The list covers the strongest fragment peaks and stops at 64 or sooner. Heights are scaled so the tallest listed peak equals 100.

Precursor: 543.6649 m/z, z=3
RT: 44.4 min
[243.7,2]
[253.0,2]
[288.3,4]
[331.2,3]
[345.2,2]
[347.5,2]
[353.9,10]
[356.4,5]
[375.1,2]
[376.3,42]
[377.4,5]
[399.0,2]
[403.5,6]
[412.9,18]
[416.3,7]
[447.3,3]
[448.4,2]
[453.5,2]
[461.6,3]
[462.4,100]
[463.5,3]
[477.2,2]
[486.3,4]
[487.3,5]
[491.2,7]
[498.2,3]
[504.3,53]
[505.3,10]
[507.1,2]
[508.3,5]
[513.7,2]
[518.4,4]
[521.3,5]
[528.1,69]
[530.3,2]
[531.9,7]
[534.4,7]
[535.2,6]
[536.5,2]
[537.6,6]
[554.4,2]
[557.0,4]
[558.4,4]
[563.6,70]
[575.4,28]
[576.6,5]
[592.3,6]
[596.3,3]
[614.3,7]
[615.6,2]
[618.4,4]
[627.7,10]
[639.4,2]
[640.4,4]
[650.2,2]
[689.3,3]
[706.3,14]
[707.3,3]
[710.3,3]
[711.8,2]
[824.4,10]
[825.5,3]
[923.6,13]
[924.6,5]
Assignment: (+229.16)-SVPTPLVMAQK(+229.16)
Match probability: 0.99
Other candidates: none
PTMs: a TMT 6/10/11-plex tag on the N-terminus and a TMT 6/10/11-plex tag on K11 | Elemental formula: C68[13C]8H131N15[15N]2O19S | Calculated mass: 1627.9737 Da | Error: -0.5 ppm | Bonds covered: 7 of 10 | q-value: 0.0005 | Species: Homo sapiens | Neutral mass: 1627.973 Da | Stretches of unproven order: S1-V2, P3-T4, P5-L6
Fragment ions: 376.3 is y1; 504.3 is y2; 575.4 is y3; 706.3 is y4; 353.9 is y4^2; 508.3 is y7^2; 416.3 is b2; 614.3 is b4; 824.4 is b6; 412.9 is b6^2; 923.6 is b7; 462.4 is b7^2; 528.1 is b8^2; 563.6 is b9^2; 627.7 is b10^2; 486.3 is y2-18; 487.3 is y2-17; 689.3 is y4-17; 377.4 is y1 isotope; 505.3 is y2 isotope; 707.3 is y4 isotope; 825.5 is b6 isotope; 924.6 is b7 isotope

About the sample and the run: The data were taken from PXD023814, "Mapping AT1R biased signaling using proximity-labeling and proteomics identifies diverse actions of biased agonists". Sample source (organism): Homo sapiens. The sample: material: cells (streptavidin-enriched proximity-labeled proteins); genotype: doxycycline-inducible AT1R-APEX overexpression; extract: biotin-streptavidin enrichment; method: TMT multiplexed labeling, Orbitrap. Protease used: trypsin. These are CID spectra. Fragment masses are of low resolution, good to about 0.5 m/z.